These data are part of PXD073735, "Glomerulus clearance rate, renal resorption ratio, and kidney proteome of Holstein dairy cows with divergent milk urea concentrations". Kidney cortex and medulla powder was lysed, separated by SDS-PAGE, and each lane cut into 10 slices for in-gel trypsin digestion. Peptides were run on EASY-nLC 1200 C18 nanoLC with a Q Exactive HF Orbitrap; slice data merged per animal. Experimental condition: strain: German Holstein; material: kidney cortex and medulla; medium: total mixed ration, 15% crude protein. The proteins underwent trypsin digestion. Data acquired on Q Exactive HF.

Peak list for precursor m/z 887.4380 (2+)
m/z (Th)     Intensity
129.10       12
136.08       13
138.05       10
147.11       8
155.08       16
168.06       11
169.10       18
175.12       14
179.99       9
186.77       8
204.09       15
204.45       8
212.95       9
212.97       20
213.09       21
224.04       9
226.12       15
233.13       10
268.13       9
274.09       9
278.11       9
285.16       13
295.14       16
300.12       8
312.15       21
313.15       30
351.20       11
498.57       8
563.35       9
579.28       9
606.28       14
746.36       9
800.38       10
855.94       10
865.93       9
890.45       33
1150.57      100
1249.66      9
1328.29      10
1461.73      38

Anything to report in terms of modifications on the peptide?
None to report.

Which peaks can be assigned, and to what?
{"147.11": "y1 +K", "351.20": "y3 +GF", "563.35": "y5 +LV", "890.45": "y8 +PDD", "1150.57": "y10 +PY", "1249.66": "y11 +V", "1461.73": "y13 +PD", "155.08": "b2 +GP", "226.12": "b3 +A", "313.15": "b4 +S", "129.10": "y1-H2O", "295.14": "b4-H2O", "606.28": "b7-H2O", "285.16": "a4", "169.10": "internal PA", "213.09": "internal PD", "300.12": "internal SPD", "312.15": "internal PDV", "136.08": "Y immonium"}

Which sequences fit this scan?
* GPASPDVPYPDDLVGFK (confidence 99%)